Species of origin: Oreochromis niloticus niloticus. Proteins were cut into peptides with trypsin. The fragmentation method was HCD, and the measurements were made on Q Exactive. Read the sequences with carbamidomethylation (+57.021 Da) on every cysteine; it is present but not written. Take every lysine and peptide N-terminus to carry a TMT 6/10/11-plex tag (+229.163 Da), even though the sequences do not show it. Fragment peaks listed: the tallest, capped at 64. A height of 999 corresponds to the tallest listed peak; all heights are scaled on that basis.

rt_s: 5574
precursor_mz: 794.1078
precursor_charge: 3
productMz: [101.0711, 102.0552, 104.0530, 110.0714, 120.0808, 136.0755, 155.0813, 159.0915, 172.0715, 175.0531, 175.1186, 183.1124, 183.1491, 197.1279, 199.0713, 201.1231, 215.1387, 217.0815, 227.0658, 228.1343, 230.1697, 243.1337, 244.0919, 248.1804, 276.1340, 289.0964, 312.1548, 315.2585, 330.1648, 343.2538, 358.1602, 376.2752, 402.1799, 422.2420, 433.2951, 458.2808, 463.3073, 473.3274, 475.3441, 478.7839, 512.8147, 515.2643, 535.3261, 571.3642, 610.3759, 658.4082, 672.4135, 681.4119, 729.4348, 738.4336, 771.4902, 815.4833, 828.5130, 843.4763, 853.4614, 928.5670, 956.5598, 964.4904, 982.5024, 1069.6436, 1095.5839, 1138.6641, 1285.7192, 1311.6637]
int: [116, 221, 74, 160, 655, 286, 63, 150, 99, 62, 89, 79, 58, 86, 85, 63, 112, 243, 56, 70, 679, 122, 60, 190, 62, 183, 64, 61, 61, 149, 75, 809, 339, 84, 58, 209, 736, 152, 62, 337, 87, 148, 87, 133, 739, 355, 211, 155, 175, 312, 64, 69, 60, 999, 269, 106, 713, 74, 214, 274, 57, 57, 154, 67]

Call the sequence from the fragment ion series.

The precursor's neutral mass is 2379.302 Da, given m/z 794.1078 and charge 3+.

From a start of water plus a proton (19.018), the y ions read from the C-terminal end:
y1 376.2752: +357.2574 = K(+229.16)
y2 463.3073: +87.0321 = S
y3 610.3759: +147.0686 = F
y4 681.4119: +71.0360 = A
y5 738.4336: +57.0217 = G
y6 853.4614: +115.0278 = D
y7 982.5024: +129.0410 = E
y8 1095.5839: +113.0815 = L/I
y10 1311.6637: +216.0798 = a gap consistent with D + T, or E + S
Spacing between the final y ion and MH+: 1068.65 = residues left unassigned

For the b series, read from the N-terminus and start from a proton (1.007):
b1 343.2538: +342.2465 = L/I with the terminal +229.16
b2 458.2808: +115.0270 = D
b3 571.3642: +113.0834 = L/I
b4 672.4135: +101.0493 = T
b5 729.4348: +57.0213 = G
b6 843.4763: +114.0415 = N
b7 956.5598: +113.0835 = L/I
b8 1069.6436: +113.0838 = L/I
b10 1285.7192: +216.0756 = a gap consistent with D + T, or E + S

These steps get as far as LDLTGNLL<gap 216.0756>LEDGAFSK, leaving the gaps open. Any L could be I.

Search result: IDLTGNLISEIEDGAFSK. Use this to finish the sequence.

216.0756 = SE (calculated 216.075)
Peptide mass: 2379.294 Da (calculated).

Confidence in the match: near certain
Assignments:
y1	376.28
y2	463.31
y3	610.38
y4	681.41
y5	738.43
y6	853.46
y7	982.50
y8	1095.58
y10	1311.66
b1	343.25
b2	458.28
b3	571.36
b4	672.41
b5	729.43
b6	843.48
b7	956.56
b8	1069.64
b10	1285.72
y7-H2O	964.49
b9-H2O	1138.66
a1	315.26
a6	815.48
a7	928.57
GN internal	172.07
IS-H2O internal	183.11
LT-H2O internal	197.13
SE-H2O internal	199.07
IS internal	201.12
LT internal	215.14
SE internal	217.08
NL internal	228.13
EI internal	243.13
DGA internal	244.09
GAF internal	276.13
DLT-H2O internal	312.15
DLT internal	330.16
IED internal	358.16
imm. E	102.06
imm. F	120.08
intact tag	230.17